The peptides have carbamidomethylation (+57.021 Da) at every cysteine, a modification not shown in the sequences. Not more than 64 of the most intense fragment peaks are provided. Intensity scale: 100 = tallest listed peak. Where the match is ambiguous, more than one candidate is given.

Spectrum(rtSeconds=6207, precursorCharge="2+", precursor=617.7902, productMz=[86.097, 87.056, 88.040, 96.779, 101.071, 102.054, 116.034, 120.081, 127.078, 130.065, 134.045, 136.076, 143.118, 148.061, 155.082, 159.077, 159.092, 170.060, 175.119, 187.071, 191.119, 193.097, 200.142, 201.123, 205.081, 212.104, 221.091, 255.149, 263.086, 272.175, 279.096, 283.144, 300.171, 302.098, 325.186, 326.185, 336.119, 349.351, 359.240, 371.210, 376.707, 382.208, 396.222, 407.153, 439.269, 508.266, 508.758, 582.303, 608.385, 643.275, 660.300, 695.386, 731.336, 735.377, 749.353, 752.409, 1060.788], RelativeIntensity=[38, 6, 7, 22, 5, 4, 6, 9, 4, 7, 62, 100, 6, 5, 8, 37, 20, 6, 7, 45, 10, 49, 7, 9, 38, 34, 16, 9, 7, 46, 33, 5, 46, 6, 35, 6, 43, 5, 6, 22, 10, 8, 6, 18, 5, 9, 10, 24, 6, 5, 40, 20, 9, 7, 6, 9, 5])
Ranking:
  WLAPNLGYDAD	very strong, 99%
PTMs: none
Precursor error: -0.6 ppm
Intensity explained: 76%
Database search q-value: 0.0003
Source protein: Methionine synthase (metH, P13009)
Location: 1217-1227
Observed mass: 1233.566 Da
Peak labels: 86.097 [imm(L/I)], 87.056 [imm(N)], 88.040 [imm(D)], 116.034 [y1-18], 134.045 [y1], 136.076 [imm(Y)], 159.092 [imm(W)], 187.071 [y2-18], 193.097 [internal GY-28], 205.081 [y2], 212.104 [internal PN], 221.091 [internal GY], 272.175 [a2], 279.096 [internal YD], 300.171 [b2], 302.098 [y3-18], 325.186 [internal PNL], 336.119 [internal GYD], 371.210 [b3], 382.208 [internal PNLG], 396.222 [internal LAPN], 407.153 [internal GYDA], 582.303 [b5], 660.300 [internal PNLGYD], 695.386 [b6], 735.377 [b7-17], 752.409 [b7]

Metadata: Organisms in this study: Escherichia coli and Bacillus subtilis subsp. subtilis 6051-HGW. Experimental condition: strain: K12; material: cells; medium: M9 minimal medium with glucose; treatment: glucose-2-13C labeling; dose: 0% 13C2 glucose (natural abundance). Digestion was done with trypsin. Measured on Q Exactive Plus (HCD).